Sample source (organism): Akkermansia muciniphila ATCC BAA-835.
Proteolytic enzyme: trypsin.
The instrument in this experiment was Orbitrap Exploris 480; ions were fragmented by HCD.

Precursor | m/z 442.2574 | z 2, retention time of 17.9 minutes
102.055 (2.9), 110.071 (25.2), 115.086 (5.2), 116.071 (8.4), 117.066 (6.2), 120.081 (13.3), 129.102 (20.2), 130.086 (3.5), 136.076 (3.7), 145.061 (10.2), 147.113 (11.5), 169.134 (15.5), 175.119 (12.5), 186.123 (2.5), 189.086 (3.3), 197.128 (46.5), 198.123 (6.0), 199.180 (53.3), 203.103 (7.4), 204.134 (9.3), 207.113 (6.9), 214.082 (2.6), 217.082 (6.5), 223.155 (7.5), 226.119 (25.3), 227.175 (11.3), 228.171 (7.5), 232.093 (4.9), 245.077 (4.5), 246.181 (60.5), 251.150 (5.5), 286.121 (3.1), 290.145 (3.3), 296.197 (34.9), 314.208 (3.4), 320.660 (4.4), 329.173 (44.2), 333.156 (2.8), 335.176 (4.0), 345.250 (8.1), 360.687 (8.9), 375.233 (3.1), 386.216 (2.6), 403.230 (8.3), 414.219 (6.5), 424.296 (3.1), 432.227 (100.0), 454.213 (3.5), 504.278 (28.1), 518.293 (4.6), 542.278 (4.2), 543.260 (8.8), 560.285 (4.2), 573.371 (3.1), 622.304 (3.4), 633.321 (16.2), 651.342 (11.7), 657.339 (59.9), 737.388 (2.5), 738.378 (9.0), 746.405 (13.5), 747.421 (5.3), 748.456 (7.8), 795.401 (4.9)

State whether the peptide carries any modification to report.
No, none.

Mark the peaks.
y1 +K = 147.113, y2 +G = 204.134, y3 +M = 335.176, y4 +P = 432.227, y5 +Q = 560.285, y6 +P = 657.339, y6^2+ = 329.173, b2 +LL = 227.175, y1-H2O = 129.102, y1-NH3 = 130.086, y2-H2O = 186.123, y4-H2O = 414.219, y5-NH3 = 543.260, y6-NH3^2+ = 320.660, a2 = 199.180, internal-PMG = 286.121, internal-PQPM = 454.213

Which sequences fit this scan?
LLPQPMGK - very high, 99%
Probable second peptide in the scan: SGSFTLDR, 2+, precursor 441.72. Ions: b2 = 145.061, y1 = 175.119, b3 = 232.093, y2 = 290.145, y3 = 403.230, y4 = 504.278, y5 = 651.342, y6 = 738.378, y7 = 795.401